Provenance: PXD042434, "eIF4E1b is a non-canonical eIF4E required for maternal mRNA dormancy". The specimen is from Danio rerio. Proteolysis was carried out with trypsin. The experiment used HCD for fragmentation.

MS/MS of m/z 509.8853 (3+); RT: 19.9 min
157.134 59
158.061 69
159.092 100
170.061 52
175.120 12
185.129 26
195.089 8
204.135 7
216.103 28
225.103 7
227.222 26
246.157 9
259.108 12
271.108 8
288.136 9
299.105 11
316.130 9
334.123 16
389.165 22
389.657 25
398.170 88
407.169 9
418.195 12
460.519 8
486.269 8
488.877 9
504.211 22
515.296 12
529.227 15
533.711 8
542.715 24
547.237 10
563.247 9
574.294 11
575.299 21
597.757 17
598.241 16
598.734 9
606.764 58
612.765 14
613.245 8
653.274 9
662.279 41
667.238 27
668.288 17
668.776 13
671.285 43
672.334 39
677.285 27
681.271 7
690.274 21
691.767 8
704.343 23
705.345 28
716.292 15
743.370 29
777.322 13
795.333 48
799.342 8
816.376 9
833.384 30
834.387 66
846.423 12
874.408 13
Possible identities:
* WESSKDPAEQQGK plus a calcium ion in place of two protons (+37.947 Da), site not determined - 0.90
Interpreted peaks:
| m/z | ion |
|---|---|
| 159.092 | Imm-W |
| 398.170 | y7^2 |
| 606.764 | y11^2 |
| 795.333 | y7 |
| 671.285 | y12^2 |
| 662.279 | y12-H2O^2 |
| 389.657 | y7-NH3^2 |
| 504.211 | prec-NH3^3 |
| 389.165 | y7-H2O^2 |
| 597.757 | y11-H2O^2 |
| 716.292 | b6-NH3 |
| 777.322 | y7-H2O |
| 418.195 | int SSKD |
| 288.136 | a2 |
| 316.130 | b2 |
| 598.734 | b10^2 |
| 563.247 | y10^2 |
| 204.135 | y2 |